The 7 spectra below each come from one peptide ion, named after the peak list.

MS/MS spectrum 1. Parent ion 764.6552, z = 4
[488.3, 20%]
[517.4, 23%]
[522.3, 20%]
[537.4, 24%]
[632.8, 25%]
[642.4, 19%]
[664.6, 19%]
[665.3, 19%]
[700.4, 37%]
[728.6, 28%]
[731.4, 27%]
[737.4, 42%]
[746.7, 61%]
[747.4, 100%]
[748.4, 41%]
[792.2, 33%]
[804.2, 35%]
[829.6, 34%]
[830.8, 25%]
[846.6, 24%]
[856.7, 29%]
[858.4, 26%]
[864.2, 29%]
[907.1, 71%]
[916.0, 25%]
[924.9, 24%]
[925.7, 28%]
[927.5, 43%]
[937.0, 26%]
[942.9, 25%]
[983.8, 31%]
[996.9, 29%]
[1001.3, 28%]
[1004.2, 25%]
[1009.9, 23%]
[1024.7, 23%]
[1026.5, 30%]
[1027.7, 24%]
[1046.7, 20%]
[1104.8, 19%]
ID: LVVVGGGYIGSELGTAFANFGSEVTILEGAK, 90%
Bonds covered: 5 of 30 | Residues whose order the peaks leave open: L1-A16, F17-A18, N19-G21, S22-V24, T25-I26, L27-K31
Peak labels:
[488.3, 20%] (?)
[517.4, 23%] (y5)
[522.3, 20%] (?)
[537.4, 24%] (?)
[632.8, 25%] (?)
[642.4, 19%] (?)
[664.6, 19%] (?)
[665.3, 19%] (?)
[700.4, 37%] (?)
[728.6, 28%] (?)
[731.4, 27%] (y7)
[737.4, 42%] (b16++)
[746.7, 61%] (?)
[747.4, 100%] (?)
[748.4, 41%] (?)
[792.2, 33%] (y15++)
[804.2, 35%] (?)
[829.6, 34%] (?)
[830.8, 25%] (?)
[846.6, 24%] (b18++)
[856.7, 29%] (?)
[858.4, 26%] (?)
[864.2, 29%] (?)
[907.1, 71%] (?)
[916.0, 25%] (?)
[924.9, 24%] (?)
[925.7, 28%] (?)
[927.5, 43%] (?)
[937.0, 26%] (?)
[942.9, 25%] (?)
[983.8, 31%] (?)
[996.9, 29%] (b21-H2O++)
[1001.3, 28%] (?)
[1004.2, 25%] (?)
[1009.9, 23%] (?)
[1024.7, 23%] (?)
[1026.5, 30%] (?)
[1027.7, 24%] (?)
[1046.7, 20%] (y10)
[1104.8, 19%] (b23-H2O++)

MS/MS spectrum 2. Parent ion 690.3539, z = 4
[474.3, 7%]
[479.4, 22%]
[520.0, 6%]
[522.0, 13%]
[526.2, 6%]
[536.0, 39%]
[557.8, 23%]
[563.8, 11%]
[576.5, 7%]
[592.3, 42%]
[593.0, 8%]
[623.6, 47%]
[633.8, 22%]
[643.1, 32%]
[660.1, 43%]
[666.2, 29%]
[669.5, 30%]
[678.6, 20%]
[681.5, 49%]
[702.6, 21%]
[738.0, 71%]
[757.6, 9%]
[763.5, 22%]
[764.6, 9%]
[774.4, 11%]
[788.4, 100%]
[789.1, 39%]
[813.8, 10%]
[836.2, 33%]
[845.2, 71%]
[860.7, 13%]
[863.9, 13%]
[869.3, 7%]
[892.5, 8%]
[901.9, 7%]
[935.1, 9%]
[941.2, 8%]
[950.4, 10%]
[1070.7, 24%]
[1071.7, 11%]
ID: DGFTKVDPPILTASAPEGTSELFHTK, 90%
Bonds covered: 9 of 25 | Residues whose order the peaks leave open: D1-D7, S14-A15, P16-S20, E21-K26
Peak labels:
[474.3, 7%] (?)
[479.4, 22%] (b9++)
[520.0, 6%] (?)
[522.0, 13%] (?)
[526.2, 6%] (y15+++)
[536.0, 39%] (b10++)
[557.8, 23%] (?)
[563.8, 11%] (y16+++)
[576.5, 7%] (?)
[592.3, 42%] (b11++)
[593.0, 8%] (?)
[623.6, 47%] (y11++)
[633.8, 22%] (?)
[643.1, 32%] (b12++)
[660.1, 43%] (?)
[666.2, 29%] (y19+++)
[669.5, 30%] (b13-H2O++)
[678.6, 20%] (b13++)
[681.5, 49%] (?)
[702.6, 21%] (y13++)
[738.0, 71%] (y14++)
[757.6, 9%] (b15++)
[763.5, 22%] (b7)
[764.6, 9%] (b7 13C)
[774.4, 11%] (y6)
[788.4, 100%] (y15++)
[789.1, 39%] (?)
[813.8, 10%] (?)
[836.2, 33%] (?)
[845.2, 71%] (y16++)
[860.7, 13%] (b8)
[863.9, 13%] (?)
[869.3, 7%] (?)
[892.5, 8%] (y17-H2O++)
[901.9, 7%] (y17++)
[935.1, 9%] (?)
[941.2, 8%] (?)
[950.4, 10%] (y18++)
[1070.7, 24%] (b10)
[1071.7, 11%] (b10 13C)

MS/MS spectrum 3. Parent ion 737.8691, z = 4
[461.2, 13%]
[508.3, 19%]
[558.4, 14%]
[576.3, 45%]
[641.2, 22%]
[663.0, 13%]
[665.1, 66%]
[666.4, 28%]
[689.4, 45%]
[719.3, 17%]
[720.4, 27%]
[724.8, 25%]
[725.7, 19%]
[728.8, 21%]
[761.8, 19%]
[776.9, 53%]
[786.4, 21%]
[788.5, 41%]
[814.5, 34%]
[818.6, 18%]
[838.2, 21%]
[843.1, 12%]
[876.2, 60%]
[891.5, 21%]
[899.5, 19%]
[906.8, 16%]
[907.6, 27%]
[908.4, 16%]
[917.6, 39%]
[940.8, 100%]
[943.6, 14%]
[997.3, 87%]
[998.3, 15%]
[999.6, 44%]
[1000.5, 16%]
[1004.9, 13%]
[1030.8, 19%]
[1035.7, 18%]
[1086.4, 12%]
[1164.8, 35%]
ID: YIDDRPYNITQHQLQLAEEIAFDR, 90%
Bonds covered: 5 of 23 | Residues whose order the peaks leave open: Y1-I9, T10-Q15, L16-A17, A21-R24
Peak labels:
[461.2, 13%] (?)
[508.3, 19%] (y4)
[558.4, 14%] (?)
[576.3, 45%] (b9++)
[641.2, 22%] (?)
[663.0, 13%] (?)
[665.1, 66%] (?)
[666.4, 28%] (?)
[689.4, 45%] (?)
[719.3, 17%] (?)
[720.4, 27%] (?)
[724.8, 25%] (?)
[725.7, 19%] (?)
[728.8, 21%] (?)
[761.8, 19%] (?)
[776.9, 53%] (?)
[786.4, 21%] (?)
[788.5, 41%] (?)
[814.5, 34%] (?)
[818.6, 18%] (?)
[838.2, 21%] (?)
[843.1, 12%] (?)
[876.2, 60%] (?)
[891.5, 21%] (?)
[899.5, 19%] (?)
[906.8, 16%] (?)
[907.6, 27%] (?)
[908.4, 16%] (?)
[917.6, 39%] (?)
[940.8, 100%] (?)
[943.6, 14%] (b15++)
[997.3, 87%] (?)
[998.3, 15%] (?)
[999.6, 44%] (?)
[1000.5, 16%] (?)
[1004.9, 13%] (?)
[1030.8, 19%] (?)
[1035.7, 18%] (b17++)
[1086.4, 12%] (?)
[1164.8, 35%] (b19++)

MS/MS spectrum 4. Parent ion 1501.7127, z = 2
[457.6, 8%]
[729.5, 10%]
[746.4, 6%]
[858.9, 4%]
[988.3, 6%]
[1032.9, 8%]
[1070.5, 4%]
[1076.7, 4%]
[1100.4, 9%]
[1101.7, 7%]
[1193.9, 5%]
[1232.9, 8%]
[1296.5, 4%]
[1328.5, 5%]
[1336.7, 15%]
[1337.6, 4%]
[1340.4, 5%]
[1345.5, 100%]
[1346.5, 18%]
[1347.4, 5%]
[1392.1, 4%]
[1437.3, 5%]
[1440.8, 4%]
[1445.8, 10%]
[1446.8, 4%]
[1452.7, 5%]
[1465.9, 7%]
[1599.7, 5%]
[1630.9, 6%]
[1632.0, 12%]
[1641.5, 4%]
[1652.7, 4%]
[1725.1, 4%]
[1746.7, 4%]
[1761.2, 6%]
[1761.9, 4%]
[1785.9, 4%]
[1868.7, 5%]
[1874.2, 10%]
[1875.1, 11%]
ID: NAEPGVGFNAATNEWVNMLEEGIVDPTK, 90%
Bonds covered: 6 of 27 | Residues whose order the peaks leave open: N1-A11, N13-E14, W15-V16, N17-M18, L19-E21, G22-K28
Peak labels:
[457.6, 8%] (?)
[729.5, 10%] (y7)
[746.4, 6%] (?)
[858.9, 4%] (?)
[988.3, 6%] (y17++)
[1032.9, 8%] (?)
[1070.5, 4%] (?)
[1076.7, 4%] (?)
[1100.4, 9%] (y10)
[1101.7, 7%] (a12)
[1193.9, 5%] (?)
[1232.9, 8%] (?)
[1296.5, 4%] (?)
[1328.5, 5%] (y12-NH3)
[1336.7, 15%] (?)
[1337.6, 4%] (?)
[1340.4, 5%] (?)
[1345.5, 100%] (y12)
[1346.5, 18%] (y12 13C)
[1347.4, 5%] (?)
[1392.1, 4%] (?)
[1437.3, 5%] (?)
[1440.8, 4%] (?)
[1445.8, 10%] (?)
[1446.8, 4%] (?)
[1452.7, 5%] (?)
[1465.9, 7%] (?)
[1599.7, 5%] (?)
[1630.9, 6%] (y14)
[1632.0, 12%] (?)
[1641.5, 4%] (?)
[1652.7, 4%] (?)
[1725.1, 4%] (?)
[1746.7, 4%] (?)
[1761.2, 6%] (?)
[1761.9, 4%] (?)
[1785.9, 4%] (?)
[1868.7, 5%] (?)
[1874.2, 10%] (y16)
[1875.1, 11%] (y16 13C)

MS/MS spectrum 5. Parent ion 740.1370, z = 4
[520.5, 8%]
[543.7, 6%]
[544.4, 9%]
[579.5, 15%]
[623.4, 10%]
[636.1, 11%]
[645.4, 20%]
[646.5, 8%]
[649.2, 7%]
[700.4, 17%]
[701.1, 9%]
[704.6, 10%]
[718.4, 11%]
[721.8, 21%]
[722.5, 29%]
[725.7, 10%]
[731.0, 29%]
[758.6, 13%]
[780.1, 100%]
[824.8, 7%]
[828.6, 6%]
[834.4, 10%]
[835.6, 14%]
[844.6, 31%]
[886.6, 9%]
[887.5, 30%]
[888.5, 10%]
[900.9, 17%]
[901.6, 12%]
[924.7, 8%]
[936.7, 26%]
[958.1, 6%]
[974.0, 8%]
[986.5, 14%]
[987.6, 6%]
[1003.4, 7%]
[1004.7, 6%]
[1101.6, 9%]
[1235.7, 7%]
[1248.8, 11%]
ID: KEYPNIEIVAIEPEASPVLSGGEPGPHK, 90%
Bonds covered: 4 of 27 | Residues whose order the peaks leave open: K1-V9, P13-K28
Peak labels:
[520.5, 8%] (y16+++)
[543.7, 6%] (b9++)
[544.4, 9%] (?)
[579.5, 15%] (b10++)
[623.4, 10%] (?)
[636.1, 11%] (b11++)
[645.4, 20%] (?)
[646.5, 8%] (?)
[649.2, 7%] (?)
[700.4, 17%] (b12++)
[701.1, 9%] (?)
[704.6, 10%] (?)
[718.4, 11%] (?)
[721.8, 21%] (?)
[722.5, 29%] (y15-H2O++)
[725.7, 10%] (?)
[731.0, 29%] (?)
[758.6, 13%] (?)
[780.1, 100%] (y16++)
[824.8, 7%] (?)
[828.6, 6%] (?)
[834.4, 10%] (?)
[835.6, 14%] (y17-H2O++)
[844.6, 31%] (y17++)
[886.6, 9%] (?)
[887.5, 30%] (?)
[888.5, 10%] (?)
[900.9, 17%] (y18++ or y26+++)
[901.6, 12%] (?)
[924.7, 8%] (?)
[936.7, 26%] (y19++)
[958.1, 6%] (?)
[974.0, 8%] (?)
[986.5, 14%] (?)
[987.6, 6%] (?)
[1003.4, 7%] (?)
[1004.7, 6%] (?)
[1101.6, 9%] (?)
[1235.7, 7%] (?)
[1248.8, 11%] (?)

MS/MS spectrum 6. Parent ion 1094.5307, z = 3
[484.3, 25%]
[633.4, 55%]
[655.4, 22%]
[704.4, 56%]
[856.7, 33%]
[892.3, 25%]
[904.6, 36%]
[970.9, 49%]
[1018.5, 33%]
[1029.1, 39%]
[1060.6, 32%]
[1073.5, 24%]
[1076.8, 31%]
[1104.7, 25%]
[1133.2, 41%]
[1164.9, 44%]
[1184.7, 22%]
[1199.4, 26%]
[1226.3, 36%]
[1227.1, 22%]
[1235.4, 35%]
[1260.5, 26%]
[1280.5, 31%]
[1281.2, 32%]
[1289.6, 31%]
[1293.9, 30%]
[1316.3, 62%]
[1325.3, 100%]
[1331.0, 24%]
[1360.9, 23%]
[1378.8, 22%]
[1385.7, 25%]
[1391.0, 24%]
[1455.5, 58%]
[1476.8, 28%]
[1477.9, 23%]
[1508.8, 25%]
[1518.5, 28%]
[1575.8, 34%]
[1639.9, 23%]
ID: VFQIVDEDGSDSAIVDNALEFLSLAMEPEK, 90%
Bonds covered: 12 of 29 | Residues whose order the peaks leave open: V1-F2, Q3-E7, D8-I14, D16-L19, S23-L24, P28-K30
Peak labels:
[484.3, 25%] (y4-H2O)
[633.4, 55%] (y5)
[655.4, 22%] (?)
[704.4, 56%] (y6)
[856.7, 33%] (?)
[892.3, 25%] (?)
[904.6, 36%] (y8)
[970.9, 49%] (?)
[1018.5, 33%] (?)
[1029.1, 39%] (?)
[1060.6, 32%] (?)
[1073.5, 24%] (b10-NH3)
[1076.8, 31%] (?)
[1104.7, 25%] (?)
[1133.2, 41%] (b21++)
[1164.9, 44%] (y10)
[1184.7, 22%] (?)
[1199.4, 26%] (?)
[1226.3, 36%] (y23++)
[1227.1, 22%] (?)
[1235.4, 35%] (?)
[1260.5, 26%] (?)
[1280.5, 31%] (?)
[1281.2, 32%] (?)
[1289.6, 31%] (b24++)
[1293.9, 30%] (y11)
[1316.3, 62%] (b25-H2O++)
[1325.3, 100%] (b25++)
[1331.0, 24%] (?)
[1360.9, 23%] (?)
[1378.8, 22%] (?)
[1385.7, 25%] (?)
[1391.0, 24%] (b26++)
[1455.5, 58%] (b27++)
[1476.8, 28%] (b14)
[1477.9, 23%] (?)
[1508.8, 25%] (?)
[1518.5, 28%] (y28++)
[1575.8, 34%] (b15)
[1639.9, 23%] (?)

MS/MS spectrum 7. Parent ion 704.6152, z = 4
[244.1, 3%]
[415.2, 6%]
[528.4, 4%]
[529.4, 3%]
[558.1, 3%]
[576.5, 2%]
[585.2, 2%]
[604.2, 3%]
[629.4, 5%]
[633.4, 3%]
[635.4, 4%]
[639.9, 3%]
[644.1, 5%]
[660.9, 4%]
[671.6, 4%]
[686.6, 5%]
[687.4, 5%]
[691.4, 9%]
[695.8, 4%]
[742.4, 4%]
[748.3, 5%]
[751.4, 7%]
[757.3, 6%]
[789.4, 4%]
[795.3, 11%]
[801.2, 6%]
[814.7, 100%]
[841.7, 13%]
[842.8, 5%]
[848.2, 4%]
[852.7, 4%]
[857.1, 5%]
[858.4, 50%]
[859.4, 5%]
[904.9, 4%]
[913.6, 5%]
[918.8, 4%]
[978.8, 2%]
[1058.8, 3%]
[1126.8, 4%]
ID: EIANQVLDTKAETVEALMETTLPNGK, 90%
Bonds covered: 6 of 25 | Residues whose order the peaks leave open: E1-I2, A3-A16, M18-T20, P23-K26
Peak labels:
[244.1, 3%] (?)
[415.2, 6%] (y4)
[528.4, 4%] (y5)
[529.4, 3%] (?)
[558.1, 3%] (?)
[576.5, 2%] (?)
[585.2, 2%] (?)
[604.2, 3%] (?)
[629.4, 5%] (y6)
[633.4, 3%] (?)
[635.4, 4%] (?)
[639.9, 3%] (?)
[644.1, 5%] (?)
[660.9, 4%] (?)
[671.6, 4%] (?)
[686.6, 5%] (?)
[687.4, 5%] (?)
[691.4, 9%] (?)
[695.8, 4%] (?)
[742.4, 4%] (?)
[748.3, 5%] (?)
[751.4, 7%] (b7-NH3)
[757.3, 6%] (?)
[789.4, 4%] (?)
[795.3, 11%] (?)
[801.2, 6%] (?)
[814.7, 100%] (?)
[841.7, 13%] (?)
[842.8, 5%] (?)
[848.2, 4%] (?)
[852.7, 4%] (?)
[857.1, 5%] (b16++)
[858.4, 50%] (y24+++)
[859.4, 5%] (?)
[904.9, 4%] (?)
[913.6, 5%] (b17++)
[918.8, 4%] (?)
[978.8, 2%] (?)
[1058.8, 3%] (?)
[1126.8, 4%] (?)

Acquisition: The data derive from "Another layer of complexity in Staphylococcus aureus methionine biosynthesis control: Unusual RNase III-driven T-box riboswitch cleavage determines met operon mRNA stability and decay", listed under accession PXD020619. Source organism: Staphylococcus aureus subsp. aureus str. Newman. The digestion used trypsin. Fragment masses are of low resolution, good to about 0.5 m/z.